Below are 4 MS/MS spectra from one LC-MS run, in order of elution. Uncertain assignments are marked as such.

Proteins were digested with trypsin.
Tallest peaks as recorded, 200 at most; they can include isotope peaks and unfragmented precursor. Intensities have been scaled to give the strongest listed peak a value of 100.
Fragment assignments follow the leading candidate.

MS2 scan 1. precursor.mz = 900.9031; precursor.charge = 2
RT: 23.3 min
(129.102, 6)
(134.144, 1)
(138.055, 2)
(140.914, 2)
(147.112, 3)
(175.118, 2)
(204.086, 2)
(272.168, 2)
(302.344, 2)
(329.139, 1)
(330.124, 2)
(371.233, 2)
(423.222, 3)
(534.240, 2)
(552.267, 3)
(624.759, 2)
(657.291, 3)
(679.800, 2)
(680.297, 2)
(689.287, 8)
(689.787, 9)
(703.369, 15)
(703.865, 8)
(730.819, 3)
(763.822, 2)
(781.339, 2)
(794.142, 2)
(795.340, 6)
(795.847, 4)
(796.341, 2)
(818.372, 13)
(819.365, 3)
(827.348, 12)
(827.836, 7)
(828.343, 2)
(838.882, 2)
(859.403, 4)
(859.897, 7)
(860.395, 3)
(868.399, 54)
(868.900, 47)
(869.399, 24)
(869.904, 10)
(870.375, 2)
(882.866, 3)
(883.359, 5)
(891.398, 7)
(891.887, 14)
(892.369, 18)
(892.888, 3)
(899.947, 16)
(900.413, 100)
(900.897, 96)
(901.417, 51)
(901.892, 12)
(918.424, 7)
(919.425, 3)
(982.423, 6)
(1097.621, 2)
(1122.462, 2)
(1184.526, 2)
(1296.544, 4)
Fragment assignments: y1 (147.112), y3 (423.222), y4 (552.267), y6 (818.372), b4 (534.240), b8 (982.423), b10²⁺ (624.759), b11²⁺ (689.287), b13²⁺ (827.348), y1-H2O (129.102), y11-NH3²⁺ (689.787), b8-CH4SO (918.424), b10-CH4SO (1184.526), b11-H2O²⁺ (680.297), precursor-CH4SO²⁺ (868.399), precursor-H2O²⁺ (891.398), precursor-NH3²⁺ (891.887), precursor-CH4SO²⁺ M+1 (868.900), precursor-CH4SO²⁺ M+2 (869.399), precursor-CH4SO²⁺ M+3 (869.904), b8-CH4SO M+1 (919.425)
First choice: RM(+15.99)TEGIYDHEEFEK as its M+1 isotope
Certainty: toss-up
Alternatives: none

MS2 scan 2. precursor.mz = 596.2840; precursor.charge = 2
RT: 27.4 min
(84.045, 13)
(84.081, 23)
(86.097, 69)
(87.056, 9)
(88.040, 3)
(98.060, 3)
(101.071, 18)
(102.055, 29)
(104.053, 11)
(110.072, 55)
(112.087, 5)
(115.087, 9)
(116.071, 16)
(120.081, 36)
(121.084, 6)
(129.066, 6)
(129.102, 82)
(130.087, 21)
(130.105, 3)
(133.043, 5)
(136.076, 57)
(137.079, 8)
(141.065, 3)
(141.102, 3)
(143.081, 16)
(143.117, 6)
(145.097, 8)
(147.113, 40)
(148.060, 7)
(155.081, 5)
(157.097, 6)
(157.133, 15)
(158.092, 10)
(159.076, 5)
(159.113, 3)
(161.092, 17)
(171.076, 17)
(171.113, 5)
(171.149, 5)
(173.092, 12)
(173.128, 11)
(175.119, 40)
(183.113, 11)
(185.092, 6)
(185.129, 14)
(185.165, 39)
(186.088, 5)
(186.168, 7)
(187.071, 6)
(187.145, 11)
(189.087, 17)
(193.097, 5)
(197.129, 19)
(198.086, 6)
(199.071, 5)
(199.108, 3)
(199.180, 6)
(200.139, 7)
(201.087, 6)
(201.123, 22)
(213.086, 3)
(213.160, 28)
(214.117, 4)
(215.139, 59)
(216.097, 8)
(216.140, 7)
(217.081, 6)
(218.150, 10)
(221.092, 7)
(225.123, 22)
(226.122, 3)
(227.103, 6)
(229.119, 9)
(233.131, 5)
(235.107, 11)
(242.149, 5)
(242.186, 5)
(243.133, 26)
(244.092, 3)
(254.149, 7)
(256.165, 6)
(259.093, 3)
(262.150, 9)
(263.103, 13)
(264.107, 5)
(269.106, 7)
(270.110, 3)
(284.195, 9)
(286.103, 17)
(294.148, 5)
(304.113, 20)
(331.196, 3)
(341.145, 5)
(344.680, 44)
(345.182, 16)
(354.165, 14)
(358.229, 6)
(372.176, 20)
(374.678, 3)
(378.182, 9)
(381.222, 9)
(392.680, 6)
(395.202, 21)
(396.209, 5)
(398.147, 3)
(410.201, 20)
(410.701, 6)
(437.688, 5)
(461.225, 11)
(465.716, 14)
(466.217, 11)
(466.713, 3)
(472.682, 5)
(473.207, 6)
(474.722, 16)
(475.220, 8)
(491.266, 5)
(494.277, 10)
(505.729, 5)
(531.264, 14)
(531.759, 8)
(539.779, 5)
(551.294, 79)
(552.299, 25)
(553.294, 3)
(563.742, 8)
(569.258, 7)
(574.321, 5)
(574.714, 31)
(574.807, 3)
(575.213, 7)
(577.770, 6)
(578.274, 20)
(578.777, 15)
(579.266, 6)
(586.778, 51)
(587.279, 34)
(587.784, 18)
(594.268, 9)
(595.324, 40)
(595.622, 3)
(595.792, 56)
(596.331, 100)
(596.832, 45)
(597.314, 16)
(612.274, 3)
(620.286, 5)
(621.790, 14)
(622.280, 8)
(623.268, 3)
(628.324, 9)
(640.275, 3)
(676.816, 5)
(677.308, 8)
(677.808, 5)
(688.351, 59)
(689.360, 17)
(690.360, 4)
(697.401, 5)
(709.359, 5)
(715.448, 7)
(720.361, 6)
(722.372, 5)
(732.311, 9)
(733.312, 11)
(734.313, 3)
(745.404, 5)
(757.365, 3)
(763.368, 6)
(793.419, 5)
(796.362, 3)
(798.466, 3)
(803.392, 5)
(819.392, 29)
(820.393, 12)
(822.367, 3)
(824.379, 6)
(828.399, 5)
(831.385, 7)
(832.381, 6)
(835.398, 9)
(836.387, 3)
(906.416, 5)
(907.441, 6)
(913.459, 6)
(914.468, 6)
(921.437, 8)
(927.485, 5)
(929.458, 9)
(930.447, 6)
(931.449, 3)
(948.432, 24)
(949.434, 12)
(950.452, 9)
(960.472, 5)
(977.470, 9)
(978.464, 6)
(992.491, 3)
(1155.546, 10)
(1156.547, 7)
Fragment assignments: y1 (175.119), y3 (395.202), y4 (494.277), y5 (551.294), y6 (688.351), y6²⁺ (344.680), y7 (819.392), y7²⁺ (410.201), y8 (948.432), y8²⁺ (474.722), y9²⁺ (531.264), b2 (243.133), b3 (372.176), b5 (640.275), b7 (796.362), y1-NH3 (158.092), y3-NH3 (378.182), y8-H2O²⁺ (465.716), b2-H2O (225.123), b3-H2O (354.165), a1 (102.055), a2 (215.139), precursor-H2O²⁺ (586.778), int. GV-CO (129.102), int. GV (157.097), int. GY-CO (193.097), int. GVG (214.117), int. GY (221.092), int. MH (269.106), int. EMH (398.147), imm(E-H2O) (84.045), imm(L/I) (86.097), imm(M) (104.053), imm(H) (110.072), imm(R-NH3) (112.087), imm(Y) (136.076), int. GV-CO M+1 (130.105), imm(Y) M+1 (137.079), a2 M+1 (216.140), int. MH M+1 (270.110), y6²⁺ M+1 (345.182), y3 M+1 (396.209), y7²⁺ M+1 (410.701), y8-H2O²⁺ M+1 (466.217), y8²⁺ M+1 (475.220), y5 M+1 (552.299), precursor-H2O²⁺ M+1 (587.279), precursor-H2O²⁺ M+2 (587.784), y6 M+1 (689.360), y6 M+2 (690.360), y7 M+1 (820.393), y8 M+1 (949.434)
First choice: ELEMHGVGYR as its M+1 isotope
Certainty: near certain
Alternatives: none
Calculated monoisotopic mass: 1189.5550 Da

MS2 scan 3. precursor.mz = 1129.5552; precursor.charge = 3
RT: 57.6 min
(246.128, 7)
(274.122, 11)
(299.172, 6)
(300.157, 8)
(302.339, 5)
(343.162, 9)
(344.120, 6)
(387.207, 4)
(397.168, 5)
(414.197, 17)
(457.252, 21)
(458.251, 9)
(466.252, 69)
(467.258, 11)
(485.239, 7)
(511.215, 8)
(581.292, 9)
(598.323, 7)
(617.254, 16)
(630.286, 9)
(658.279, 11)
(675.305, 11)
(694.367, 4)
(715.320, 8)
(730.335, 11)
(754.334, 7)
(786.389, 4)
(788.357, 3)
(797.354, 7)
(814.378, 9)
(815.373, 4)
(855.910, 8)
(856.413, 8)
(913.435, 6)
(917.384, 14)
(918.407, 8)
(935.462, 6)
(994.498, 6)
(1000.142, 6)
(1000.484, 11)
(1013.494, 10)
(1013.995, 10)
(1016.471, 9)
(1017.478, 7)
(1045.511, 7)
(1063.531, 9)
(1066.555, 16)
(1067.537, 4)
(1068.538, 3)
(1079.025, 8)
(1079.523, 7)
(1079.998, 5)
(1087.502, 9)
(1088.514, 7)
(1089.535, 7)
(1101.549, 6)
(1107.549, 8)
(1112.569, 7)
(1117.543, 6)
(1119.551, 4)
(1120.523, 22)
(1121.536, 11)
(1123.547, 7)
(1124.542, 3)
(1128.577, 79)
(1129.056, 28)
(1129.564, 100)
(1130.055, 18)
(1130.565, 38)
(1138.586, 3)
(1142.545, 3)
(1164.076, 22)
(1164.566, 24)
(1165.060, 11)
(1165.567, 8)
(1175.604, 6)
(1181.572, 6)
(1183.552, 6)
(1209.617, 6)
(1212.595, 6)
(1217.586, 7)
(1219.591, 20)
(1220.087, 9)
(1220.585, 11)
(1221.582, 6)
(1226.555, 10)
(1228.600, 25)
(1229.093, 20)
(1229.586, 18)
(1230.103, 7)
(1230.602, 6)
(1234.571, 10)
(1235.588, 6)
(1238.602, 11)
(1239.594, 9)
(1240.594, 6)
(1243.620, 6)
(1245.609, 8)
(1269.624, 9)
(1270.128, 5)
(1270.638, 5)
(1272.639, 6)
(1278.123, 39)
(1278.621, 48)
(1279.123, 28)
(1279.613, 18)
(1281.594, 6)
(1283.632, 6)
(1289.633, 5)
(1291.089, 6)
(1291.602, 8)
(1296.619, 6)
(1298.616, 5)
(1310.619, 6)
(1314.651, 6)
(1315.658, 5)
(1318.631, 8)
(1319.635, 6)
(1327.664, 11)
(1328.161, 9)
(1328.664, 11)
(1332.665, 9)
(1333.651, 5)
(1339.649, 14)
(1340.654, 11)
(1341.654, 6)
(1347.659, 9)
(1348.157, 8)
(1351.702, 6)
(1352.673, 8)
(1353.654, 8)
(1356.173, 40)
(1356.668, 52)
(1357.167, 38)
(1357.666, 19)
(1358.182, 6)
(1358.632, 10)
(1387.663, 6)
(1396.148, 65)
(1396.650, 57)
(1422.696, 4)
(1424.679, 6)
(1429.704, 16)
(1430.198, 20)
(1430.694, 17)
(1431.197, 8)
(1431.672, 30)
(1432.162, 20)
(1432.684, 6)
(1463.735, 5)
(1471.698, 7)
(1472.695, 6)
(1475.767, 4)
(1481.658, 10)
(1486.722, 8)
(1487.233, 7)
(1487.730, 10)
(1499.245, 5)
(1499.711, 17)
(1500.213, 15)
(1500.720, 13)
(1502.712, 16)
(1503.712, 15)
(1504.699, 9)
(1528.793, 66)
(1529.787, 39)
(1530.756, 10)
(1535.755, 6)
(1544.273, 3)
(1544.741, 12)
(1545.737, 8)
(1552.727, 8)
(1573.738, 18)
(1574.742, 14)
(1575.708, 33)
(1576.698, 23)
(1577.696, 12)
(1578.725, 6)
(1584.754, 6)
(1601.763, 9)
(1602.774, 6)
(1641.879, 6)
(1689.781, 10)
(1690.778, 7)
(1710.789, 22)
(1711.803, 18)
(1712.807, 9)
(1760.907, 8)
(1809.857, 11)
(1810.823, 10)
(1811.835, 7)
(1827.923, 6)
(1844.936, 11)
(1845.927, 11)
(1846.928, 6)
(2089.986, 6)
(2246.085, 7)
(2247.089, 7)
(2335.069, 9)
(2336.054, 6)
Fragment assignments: y4 (466.252), y5 (581.292), y6 (694.367), y9 (1066.555), y10 (1181.572), y11 (1238.602), y12 (1339.649), y13 (1502.712), y14 (1573.738), y15 (1710.789), y15²⁺ (855.910), y18²⁺ (1013.494), y19²⁺ (1079.025), y21²⁺ (1164.076), y22²⁺ (1228.600), y23²⁺ (1278.123), y24²⁺ (1327.664), y25²⁺ (1356.173), y26²⁺ (1429.704), y27²⁺ (1486.722), b3 (299.172), b4 (414.197), b6 (675.305), y22-H2O²⁺ (1219.591), y23-NH3²⁺ (1269.624), y24-H2O²⁺ (1318.631), y25-NH3²⁺ (1347.659), y28-NH3²⁺ (1535.755), b4-NH3 (397.168), b5-NH3 (511.215), b6-NH3 (658.279), b7-NH3 (715.320), b8-NH3 (814.378), b9-NH3 (913.435), b12-NH3 (1212.595), b15-H2O (1544.741), b24-NH3²⁺ (1281.594), precursor-NH3³⁺ (1123.547), int. EGL (300.157), int. LND (343.162), int. NDN (344.120), y4 M+1 (467.258), y15²⁺ M+1 (856.413), y18²⁺ M+1 (1013.995), y19²⁺ M+1 (1079.523), y22-H2O²⁺ M+1 (1220.087), y22-H2O²⁺ M+2 (1220.585), y22²⁺ M+1 (1229.093), y22²⁺ M+2 (1229.586), y23-NH3²⁺ M+1 (1270.128), y23-NH3²⁺ M+2 (1270.638), y23²⁺ M+1 (1278.621), y23²⁺ M+2 (1279.123), y24²⁺ M+1 (1328.161), y24²⁺ M+2 (1328.664), y12 M+1 (1340.654), y12 M+2 (1341.654), y25-NH3²⁺ M+1 (1348.157), y25²⁺ M+1 (1356.668), y25²⁺ M+2 (1357.167), y25²⁺ M+3 (1357.666), y26²⁺ M+1 (1430.198), y26²⁺ M+2 (1430.694), y26²⁺ M+3 (1431.197), y27²⁺ M+1 (1487.233), y27²⁺ M+2 (1487.730), y13 M+1 (1503.712), b15-H2O M+1 (1545.737), y14 M+1 (1574.742), y15 M+1 (1711.803), y15 M+2 (1712.807)
First choice: ALNDNFGVVEGLMTTIHAYTGDQMILDGPHR as its M+1 isotope
Certainty: toss-up
Alternatives: ALNDNFGVVEGLMTTIHAYTGDQMLLDGPHR as its M+1 isotope [toss-up]
The I/L forms fit the peaks equally well.

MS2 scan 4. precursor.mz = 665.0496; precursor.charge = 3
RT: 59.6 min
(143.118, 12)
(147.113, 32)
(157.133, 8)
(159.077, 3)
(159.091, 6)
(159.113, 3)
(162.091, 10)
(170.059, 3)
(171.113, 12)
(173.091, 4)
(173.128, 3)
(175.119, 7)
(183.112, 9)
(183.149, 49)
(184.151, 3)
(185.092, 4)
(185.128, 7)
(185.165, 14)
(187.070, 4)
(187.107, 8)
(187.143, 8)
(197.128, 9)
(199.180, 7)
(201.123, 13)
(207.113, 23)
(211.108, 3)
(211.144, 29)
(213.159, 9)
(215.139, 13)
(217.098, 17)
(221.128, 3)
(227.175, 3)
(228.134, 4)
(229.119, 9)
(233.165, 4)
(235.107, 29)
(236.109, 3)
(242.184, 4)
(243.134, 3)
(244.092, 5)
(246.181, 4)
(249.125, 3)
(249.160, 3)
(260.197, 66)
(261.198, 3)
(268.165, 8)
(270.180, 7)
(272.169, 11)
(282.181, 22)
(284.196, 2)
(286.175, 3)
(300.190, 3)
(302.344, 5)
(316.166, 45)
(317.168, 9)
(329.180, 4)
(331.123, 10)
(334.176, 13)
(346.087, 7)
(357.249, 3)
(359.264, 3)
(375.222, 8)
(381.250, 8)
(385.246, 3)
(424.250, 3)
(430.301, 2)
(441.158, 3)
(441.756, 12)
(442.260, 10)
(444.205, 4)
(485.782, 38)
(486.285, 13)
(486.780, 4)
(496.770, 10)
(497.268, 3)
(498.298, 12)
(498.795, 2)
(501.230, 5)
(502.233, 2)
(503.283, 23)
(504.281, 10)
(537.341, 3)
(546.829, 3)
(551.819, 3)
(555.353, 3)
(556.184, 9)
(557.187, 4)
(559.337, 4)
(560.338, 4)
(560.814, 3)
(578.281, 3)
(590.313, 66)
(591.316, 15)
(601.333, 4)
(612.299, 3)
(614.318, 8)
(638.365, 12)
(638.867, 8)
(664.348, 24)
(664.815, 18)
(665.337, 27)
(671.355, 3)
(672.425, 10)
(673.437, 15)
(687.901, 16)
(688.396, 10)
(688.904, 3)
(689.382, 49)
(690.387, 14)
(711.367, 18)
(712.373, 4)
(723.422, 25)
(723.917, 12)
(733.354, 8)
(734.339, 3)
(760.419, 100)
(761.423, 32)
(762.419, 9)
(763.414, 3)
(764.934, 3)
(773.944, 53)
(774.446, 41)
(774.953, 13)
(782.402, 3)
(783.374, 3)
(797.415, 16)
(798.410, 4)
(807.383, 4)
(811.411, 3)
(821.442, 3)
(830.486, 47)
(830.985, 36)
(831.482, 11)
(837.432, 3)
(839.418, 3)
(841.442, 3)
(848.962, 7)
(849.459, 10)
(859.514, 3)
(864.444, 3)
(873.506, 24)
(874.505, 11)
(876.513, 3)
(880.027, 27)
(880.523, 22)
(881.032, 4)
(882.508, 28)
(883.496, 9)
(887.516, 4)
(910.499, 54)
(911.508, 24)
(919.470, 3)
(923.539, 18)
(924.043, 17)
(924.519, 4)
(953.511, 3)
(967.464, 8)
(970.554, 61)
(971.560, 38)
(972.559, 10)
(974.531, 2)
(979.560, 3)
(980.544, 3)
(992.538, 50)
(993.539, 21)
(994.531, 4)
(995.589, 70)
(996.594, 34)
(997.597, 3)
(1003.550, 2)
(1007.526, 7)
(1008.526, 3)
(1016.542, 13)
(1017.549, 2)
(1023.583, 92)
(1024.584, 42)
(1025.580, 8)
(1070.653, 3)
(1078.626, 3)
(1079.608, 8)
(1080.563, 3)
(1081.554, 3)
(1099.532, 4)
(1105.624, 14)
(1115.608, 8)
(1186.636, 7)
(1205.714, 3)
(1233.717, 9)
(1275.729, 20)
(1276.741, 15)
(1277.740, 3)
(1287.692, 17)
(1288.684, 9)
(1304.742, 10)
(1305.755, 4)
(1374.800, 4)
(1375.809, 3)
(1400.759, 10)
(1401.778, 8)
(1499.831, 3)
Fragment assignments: none made
First choice: not identified